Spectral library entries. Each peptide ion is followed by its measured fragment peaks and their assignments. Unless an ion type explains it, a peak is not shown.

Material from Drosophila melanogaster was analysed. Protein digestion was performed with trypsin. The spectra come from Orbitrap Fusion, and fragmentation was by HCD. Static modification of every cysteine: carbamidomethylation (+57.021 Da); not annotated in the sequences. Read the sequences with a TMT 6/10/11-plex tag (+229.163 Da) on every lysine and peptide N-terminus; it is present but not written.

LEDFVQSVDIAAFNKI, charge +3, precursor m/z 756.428
120.081 529 F immonium
187.108 166 int(SV)
230.169 630 cleaved tag
302.134 115 int(SVD)
472.298 141 b2
489.360 196 y2
587.322 541 b3
603.403 325 y3
734.391 999 b4
750.471 323 y4
821.506 228 y5
833.461 951 b5
892.546 284 y6
961.516 283 b6
1030.537 219 b7-18
1048.553 153 b7
1262.647 444 b9
Confidence: high, 99%

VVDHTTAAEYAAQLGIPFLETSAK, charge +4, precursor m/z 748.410
110.071 174 H immonium
120.081 282 F immonium
136.075 168 Y immonium
217.133 402 int(PF-28)
230.169 348 cleaved tag
245.128 356 int(PF)
358.213 156 int(IPF)
376.275 583 y1
432.743 69 b6-18^2+
441.745 142 b6^2+
447.312 216 y2
468.261 117 b7-18^2+
477.265 182 b7^2+
512.783 374 b8^2+
534.345 286 y3
543.333 112 b3
577.305 999 b9^2+
635.392 396 y4
649.833 208 b10-18^2+
658.836 776 b10^2+
694.356 647 b11^2+
729.874 282 b12^2+
746.426 111 y5-18
764.436 318 y5
781.441 114 b5
793.903 108 b13^2+
877.520 206 y6
882.483 70 b6
1121.636 307 y8
Confidence: high, 99%

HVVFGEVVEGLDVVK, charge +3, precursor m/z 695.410
110.071 91 H immonium
120.081 222 F immonium
143.118 83 int(GL-28)
171.112 75 int(GL)
171.149 63 int(VV-28)
187.071 189 int(GE)
187.108 58 int(DV-28)
199.144 74 int(VV)
201.123 102 int(EV-28)
205.097 72 int(FG)
215.102 46 int(DV)
229.118 157 int(EV)
230.170 411 cleaved tag
283.187 72 b3^2+
286.140 300 int(GEV)
334.139 201 int(FGE)
339.233 66 a1
356.721 89 b4^2+
367.229 340 b1
376.275 872 y1
385.231 284 b5^2+
415.182 60 int(EGLD)
433.207 76 int(VFGE)
438.301 90 a2
449.752 955 b6^2+
466.297 588 b2
475.344 999 y2
499.286 212 b7^2+
565.365 758 b3
574.412 408 y3
689.439 648 y4
712.433 219 b4
769.456 206 b5
802.525 111 y5
859.544 233 y6
860.547 240 y6 iso1
870.503 193 a6
898.498 981 b6
970.575 96 y7-18
988.586 155 y7
997.567 446 b7
998.569 460 b7 iso1
1096.637 93 b8
Confidence: high, 99%

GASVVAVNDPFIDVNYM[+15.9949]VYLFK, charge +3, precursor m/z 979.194
120.081 495 F immonium
136.075 398 Y immonium
230.169 999 cleaved tag
327.130 186 int(NDP)
329.146 175 int(VND)
376.275 663 y1
410.173 122 int(YM[+15.9949]V)
445.263 167 b3
473.239 187 int(DPFI)
516.335 149 a4
523.345 585 y2
544.329 392 b4
636.427 361 y3
643.399 767 b5
714.434 687 b6
799.491 250 y4
813.503 387 b7
898.560 116 y5
927.547 135 b8
1042.574 494 b9
1043.580 561 b9 iso1
Confidence: high, 99%